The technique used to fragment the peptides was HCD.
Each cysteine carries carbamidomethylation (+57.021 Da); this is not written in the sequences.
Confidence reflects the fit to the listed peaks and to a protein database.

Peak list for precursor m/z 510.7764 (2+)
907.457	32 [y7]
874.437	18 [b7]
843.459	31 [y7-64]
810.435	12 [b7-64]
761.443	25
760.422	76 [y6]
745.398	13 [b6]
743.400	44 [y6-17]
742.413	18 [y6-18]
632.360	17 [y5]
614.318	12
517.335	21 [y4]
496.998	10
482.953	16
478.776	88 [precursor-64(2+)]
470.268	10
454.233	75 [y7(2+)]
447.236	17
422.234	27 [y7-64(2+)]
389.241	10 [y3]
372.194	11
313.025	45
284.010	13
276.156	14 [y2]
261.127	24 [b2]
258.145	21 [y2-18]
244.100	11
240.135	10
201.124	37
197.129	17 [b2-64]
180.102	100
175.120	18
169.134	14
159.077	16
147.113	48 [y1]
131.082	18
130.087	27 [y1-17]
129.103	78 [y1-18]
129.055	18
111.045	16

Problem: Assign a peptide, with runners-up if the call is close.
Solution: IM(+15.99)QDKLEK, near certain, 99%

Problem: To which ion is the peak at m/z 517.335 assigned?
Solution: What appears at m/z 517.335 is y4, namely the last 4 residues (KLEK), charge 1+.

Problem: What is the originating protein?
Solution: Heat shock 70 kDa protein 4L (HSPA4L, O95757), residues 608 to 615 (other genes whose proteins hold it: 2).